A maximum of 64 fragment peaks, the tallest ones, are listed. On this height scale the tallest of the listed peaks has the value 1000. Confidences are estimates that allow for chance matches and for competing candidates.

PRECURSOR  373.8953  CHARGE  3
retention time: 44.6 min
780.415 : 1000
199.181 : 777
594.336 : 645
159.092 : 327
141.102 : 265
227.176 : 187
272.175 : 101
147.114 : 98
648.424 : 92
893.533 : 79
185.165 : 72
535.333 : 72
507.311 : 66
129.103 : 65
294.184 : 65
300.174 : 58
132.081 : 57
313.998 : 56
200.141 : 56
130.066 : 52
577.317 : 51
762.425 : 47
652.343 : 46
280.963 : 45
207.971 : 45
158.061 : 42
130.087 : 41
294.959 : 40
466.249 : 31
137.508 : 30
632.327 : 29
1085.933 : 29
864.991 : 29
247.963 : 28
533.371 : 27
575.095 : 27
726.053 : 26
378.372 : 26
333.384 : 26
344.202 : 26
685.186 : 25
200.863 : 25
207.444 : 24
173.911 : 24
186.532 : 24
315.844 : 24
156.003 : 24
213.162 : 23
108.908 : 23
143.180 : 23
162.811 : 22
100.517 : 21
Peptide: ILIWSGRFK [very strong]
Molecular formula: C55H86N14O11; Mass error: +3.6 ppm; Intensity explained: 67%; Source protein: Protein FAM162A (FAM162A, Q96A26); Position in protein: 70-78; Stretches of unproven order: G6-R7
Matched peaks:
mz,ion
129.103,y1-H2O
130.087,y1-NH3
147.114,y1
159.092,imm W
199.181,a2
227.176,b2
272.175,internal-IW-CO
294.184,y2
300.174,internal-IW
507.311,y4
577.317,y5-NH3
594.336,y5
780.415,y6

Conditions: The sample analysed here came from Homo sapiens. Protease: trypsin. The data were collected using HCD fragmentation.